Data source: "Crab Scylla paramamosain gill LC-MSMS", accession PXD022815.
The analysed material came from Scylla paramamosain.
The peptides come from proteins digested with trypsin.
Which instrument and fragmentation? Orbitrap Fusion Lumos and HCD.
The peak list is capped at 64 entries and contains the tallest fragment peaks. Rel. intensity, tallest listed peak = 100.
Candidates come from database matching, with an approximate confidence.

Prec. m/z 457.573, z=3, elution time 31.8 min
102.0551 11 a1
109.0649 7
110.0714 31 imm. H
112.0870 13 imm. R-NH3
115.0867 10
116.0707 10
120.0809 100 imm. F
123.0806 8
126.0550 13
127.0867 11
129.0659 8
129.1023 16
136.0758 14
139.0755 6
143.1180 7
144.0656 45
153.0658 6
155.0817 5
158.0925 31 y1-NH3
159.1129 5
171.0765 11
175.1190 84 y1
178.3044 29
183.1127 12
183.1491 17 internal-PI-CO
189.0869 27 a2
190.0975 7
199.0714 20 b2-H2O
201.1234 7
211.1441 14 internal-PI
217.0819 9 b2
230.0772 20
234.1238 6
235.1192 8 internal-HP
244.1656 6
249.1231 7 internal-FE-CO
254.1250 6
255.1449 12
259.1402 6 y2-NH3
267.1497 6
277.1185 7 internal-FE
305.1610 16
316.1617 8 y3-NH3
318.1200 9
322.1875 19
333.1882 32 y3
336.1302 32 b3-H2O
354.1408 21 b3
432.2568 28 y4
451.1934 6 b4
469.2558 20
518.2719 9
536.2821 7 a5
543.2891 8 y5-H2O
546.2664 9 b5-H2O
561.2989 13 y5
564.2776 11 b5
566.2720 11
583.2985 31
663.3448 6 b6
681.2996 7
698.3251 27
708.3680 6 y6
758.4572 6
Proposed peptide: ESHPIVFEVGTR
How sure: 0.99
Other contenders: n/a
PTMs: none; Elemental formula: C61H95N17O19; Matched intensity: 56%; Backbone bonds with an ion: 9 of 11; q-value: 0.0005; Order taken from the database: E1-S2, G10-T11